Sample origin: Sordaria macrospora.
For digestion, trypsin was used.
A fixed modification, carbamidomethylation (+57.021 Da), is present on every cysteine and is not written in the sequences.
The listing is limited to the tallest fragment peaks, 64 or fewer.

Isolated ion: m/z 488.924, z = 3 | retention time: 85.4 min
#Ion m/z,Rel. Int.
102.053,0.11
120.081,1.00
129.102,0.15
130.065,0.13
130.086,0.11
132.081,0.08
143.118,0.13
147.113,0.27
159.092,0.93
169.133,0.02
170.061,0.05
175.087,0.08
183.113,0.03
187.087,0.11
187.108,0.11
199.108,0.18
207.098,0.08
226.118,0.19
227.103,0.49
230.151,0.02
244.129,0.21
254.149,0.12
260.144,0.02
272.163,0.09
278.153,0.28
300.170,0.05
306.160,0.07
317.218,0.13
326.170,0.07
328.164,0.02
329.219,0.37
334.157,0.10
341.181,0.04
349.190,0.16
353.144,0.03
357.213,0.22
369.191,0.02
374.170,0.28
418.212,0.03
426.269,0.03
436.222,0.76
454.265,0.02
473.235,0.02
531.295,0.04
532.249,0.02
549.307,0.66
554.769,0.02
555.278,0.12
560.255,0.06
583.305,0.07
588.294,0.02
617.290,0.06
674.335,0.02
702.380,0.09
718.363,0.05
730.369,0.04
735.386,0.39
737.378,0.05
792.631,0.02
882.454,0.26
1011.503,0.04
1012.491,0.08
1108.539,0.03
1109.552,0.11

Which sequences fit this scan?
VSGIPEFWLSAMK [99%]

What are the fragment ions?
y1 at 147.11, y2 at 278.15, y3 at 349.19, y4 at 436.22, y5 at 549.31, y6 at 735.39, y7 at 882.45, y8 at 1011.50, y9 at 1108.54, b2 at 187.11, b3 at 244.13, b4 at 357.21, b5 at 454.27, b6 at 583.31, b7 at 730.37, y1-H2O at 129.10, y1-NH3 at 130.09, y2-H2O at 260.14, y4-H2O at 418.21, y5-H2O at 531.30, y6-NH3 at 718.36, y12-H2O²⁺ at 674.34, b3-H2O at 226.12, a4 at 329.22, a5 at 426.27, a7 at 702.38, PE-CO internal at 199.11, PE internal at 227.10, WL internal at 300.17, FW-CO internal at 306.16, FW internal at 334.16, PEF internal at 374.17, F immonium at 120.08, W immonium at 159.09